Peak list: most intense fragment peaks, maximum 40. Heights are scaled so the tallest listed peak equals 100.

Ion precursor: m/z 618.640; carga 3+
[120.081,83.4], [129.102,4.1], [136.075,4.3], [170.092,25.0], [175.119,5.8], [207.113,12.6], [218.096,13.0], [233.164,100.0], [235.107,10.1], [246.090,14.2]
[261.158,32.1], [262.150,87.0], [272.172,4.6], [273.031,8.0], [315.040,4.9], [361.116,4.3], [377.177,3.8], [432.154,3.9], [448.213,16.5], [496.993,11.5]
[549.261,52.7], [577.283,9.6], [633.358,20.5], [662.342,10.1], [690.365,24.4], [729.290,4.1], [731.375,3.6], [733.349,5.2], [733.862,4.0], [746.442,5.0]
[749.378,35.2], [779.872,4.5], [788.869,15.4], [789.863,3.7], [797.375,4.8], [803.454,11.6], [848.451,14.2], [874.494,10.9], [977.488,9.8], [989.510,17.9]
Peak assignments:
a2	233.164
y2	262.150
imm. F	120.081
y5	549.261
y7	749.378
b2	261.158
y4	448.213
y14-NH3^2+	788.869
y8	848.451
y6	662.342
y9	977.488
y1	175.119
y13^2+	733.349
y14^2+	797.375
imm. Y	136.075
y3	377.177
y7-H2O	731.375
Best hit: FLQTYSHEVSLTADSR
P(correct): 99%
Mods: none | Monoisotopic mass: 1852.8955 Da | Intensity explained: 68% | Precursor neutral mass: 1852.898 Da | Order not shown by the fragments: F1-L2, T4-H7

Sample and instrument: Taxon: Homo sapiens. The peptide ions were fragmented by HCD.